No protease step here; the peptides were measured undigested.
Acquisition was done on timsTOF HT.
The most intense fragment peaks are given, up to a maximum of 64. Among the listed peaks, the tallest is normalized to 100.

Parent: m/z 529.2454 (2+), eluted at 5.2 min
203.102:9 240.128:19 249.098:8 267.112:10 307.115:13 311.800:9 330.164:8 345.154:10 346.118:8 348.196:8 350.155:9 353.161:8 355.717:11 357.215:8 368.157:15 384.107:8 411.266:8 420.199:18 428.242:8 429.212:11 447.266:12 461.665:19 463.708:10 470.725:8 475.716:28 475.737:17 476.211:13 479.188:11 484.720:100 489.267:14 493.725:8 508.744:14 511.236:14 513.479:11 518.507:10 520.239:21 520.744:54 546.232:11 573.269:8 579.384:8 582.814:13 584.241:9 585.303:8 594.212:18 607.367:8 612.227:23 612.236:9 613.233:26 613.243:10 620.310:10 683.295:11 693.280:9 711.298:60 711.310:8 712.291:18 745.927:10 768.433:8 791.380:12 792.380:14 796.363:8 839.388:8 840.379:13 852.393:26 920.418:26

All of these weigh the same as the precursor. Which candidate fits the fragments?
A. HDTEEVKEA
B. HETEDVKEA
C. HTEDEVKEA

B, sequence HETEDVKEA.

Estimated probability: 99%
Identified fragments: 249.098 b2-H2O, 267.112 b2, 330.164 y3-NH3, 357.215 VKE internal, 368.157 b3, 420.199 b7++, 475.716 b8-H2O++, 476.211 b8-NH3++, 479.188 b4-H2O, 484.720 b8++, 520.239 p-H2O++, 594.212 b5-H2O, 612.227 b5, 693.280 b6-H2O, 711.298 b6, 791.380 y7, 839.388 b7, 920.418 y8